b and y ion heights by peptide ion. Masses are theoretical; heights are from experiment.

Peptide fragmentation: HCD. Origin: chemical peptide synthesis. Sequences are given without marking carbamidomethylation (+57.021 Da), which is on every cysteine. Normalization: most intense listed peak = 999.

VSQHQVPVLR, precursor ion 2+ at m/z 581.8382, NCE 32
175.119|220 "y1"
187.108|40 "b2"
288.203|40 "y2"
315.166|10 "b3"
387.271|30 "y3"
388.706|20 "b7^2"
424.759|809 "y7^2"
452.225|170 "b4"
484.324|989 "y4"
488.788|60 "y8^2"
532.304|519 "y9^2"
580.284|330 "b5"
583.393|649 "y5"
679.352|210 "b6"
711.451|999 "y6"
776.405|10 "b7"
848.510|659 "y7"
875.473|40 "b8"
976.569|80 "y8"
988.557|20 "b9"
1063.601|40 "y9"

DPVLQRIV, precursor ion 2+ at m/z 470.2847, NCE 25
118.086|50 "y1"
213.087|260 "b2"
231.170|40 "y2"
312.155|599 "b3"
314.711|20 "y5^2"
355.203|270 "b6^2"
364.245|90 "y6^2"
387.271|160 "y3"
411.745|180 "b7^2"
412.771|350 "y7^2"
425.239|200 "b4"
515.330|739 "y4"
553.298|40 "b5"
628.414|999 "y5"
709.399|80 "b6"
727.482|340 "y6"
822.483|50 "b7"

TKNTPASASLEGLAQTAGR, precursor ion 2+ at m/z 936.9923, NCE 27
230.150|166 "b2"
344.193|133 "b3"
445.241|400 "b4"
532.284|67 "y5"
603.321|100 "y6"
714.876|200 "y15^2"
765.400|67 "y16^2"
771.400|100 "b8"
773.426|233 "y8"
822.421|33 "y17^2"
886.469|100 "y18^2"
902.469|166 "y9"
1015.553|100 "y10"
1100.558|100 "b11"
1102.585|200 "y11"
1173.622|133 "y12"
1260.654|67 "y13"
1270.664|67 "b13"
1428.744|999 "y15"
1529.792|100 "y16"
1643.835|166 "y17"

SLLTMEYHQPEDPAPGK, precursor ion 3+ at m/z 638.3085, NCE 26
147.113|20 "y1"
201.123|569 "b2"
301.187|330 "y3"
314.207|110 "b3"
405.703|30 "y8^2"
415.255|80 "b4"
469.277|470 "y5"
538.262|60 "y10^2"
584.304|30 "y6"
619.794|80 "y11^2"
684.315|130 "y12^2"
749.835|420 "y13^2"
800.359|899 "y14^2"
810.399|230 "y8"
856.901|999 "y15^2"
938.458|40 "y9"
1075.517|30 "y10"
1103.519|10 "b9"